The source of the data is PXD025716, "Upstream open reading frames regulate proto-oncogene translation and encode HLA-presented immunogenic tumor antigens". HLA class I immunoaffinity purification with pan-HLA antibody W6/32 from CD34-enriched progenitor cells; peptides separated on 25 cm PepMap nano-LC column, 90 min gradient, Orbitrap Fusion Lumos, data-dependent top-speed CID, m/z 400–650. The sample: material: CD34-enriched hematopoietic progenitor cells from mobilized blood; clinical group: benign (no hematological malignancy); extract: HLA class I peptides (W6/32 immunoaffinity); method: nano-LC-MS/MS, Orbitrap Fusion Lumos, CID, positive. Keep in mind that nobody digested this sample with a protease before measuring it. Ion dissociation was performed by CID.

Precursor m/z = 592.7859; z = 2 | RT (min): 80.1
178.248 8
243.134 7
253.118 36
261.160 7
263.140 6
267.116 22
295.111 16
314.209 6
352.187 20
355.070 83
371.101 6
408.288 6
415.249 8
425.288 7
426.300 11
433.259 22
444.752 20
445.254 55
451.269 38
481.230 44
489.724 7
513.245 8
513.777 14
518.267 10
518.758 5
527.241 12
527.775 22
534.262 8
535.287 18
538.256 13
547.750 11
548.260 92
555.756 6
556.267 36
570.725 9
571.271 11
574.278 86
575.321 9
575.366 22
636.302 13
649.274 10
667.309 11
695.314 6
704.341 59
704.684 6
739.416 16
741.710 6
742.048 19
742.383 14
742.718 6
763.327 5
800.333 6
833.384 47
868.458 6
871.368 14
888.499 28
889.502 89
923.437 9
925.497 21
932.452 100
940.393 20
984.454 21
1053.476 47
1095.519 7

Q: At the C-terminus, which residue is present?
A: A = alanine.

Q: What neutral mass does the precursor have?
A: 1183.557 Da; that is (m/z − 1.00728) times 2.

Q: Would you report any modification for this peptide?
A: Nope.

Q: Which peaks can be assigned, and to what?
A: 932.45 [b7], 704.34 [b5], 833.38 [b6], 481.23 [y4], 253.12 [y2], 352.19 [y3], 667.31 [y5], 1095.52 [b8], 261.16 [b2]

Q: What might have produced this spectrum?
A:
  FLQEWEVYA, probability 0.99